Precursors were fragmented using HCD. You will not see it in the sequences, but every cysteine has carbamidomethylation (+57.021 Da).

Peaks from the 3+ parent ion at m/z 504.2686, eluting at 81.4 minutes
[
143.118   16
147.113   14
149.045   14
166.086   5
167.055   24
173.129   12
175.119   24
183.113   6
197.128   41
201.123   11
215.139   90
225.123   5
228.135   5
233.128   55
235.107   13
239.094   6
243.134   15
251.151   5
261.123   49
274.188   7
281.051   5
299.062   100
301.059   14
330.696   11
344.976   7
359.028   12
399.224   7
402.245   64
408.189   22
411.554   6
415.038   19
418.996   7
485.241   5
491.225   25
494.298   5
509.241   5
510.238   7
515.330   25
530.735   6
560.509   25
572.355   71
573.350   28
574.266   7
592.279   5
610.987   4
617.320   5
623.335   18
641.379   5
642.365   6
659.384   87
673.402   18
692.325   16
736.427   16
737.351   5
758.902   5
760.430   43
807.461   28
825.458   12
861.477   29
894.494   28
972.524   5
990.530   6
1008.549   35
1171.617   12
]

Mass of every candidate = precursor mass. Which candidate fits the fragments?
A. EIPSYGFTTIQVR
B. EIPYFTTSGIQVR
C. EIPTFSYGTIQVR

Chosen: B (EIPYFTTSGIQVR). Matching the b and y ions to the spectrum gives 6 for A, 11 for B and 7 for C.

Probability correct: 99%
Fragment ions:
215.139,a2
659.384,y6
572.355,y5
402.245,y3
233.128,internal PY-CO
261.123,internal PY
760.430,y7
1008.549,y9
861.477,y8
515.330,y4
175.119,y1
408.189,internal PYF
243.134,b2
1171.617,y10
274.188,y2
990.530,y9-H2O
509.241,internal PYFT
641.379,y6-H2O
225.123,b2-H2O
228.135,internal QV
485.241,b4-H2O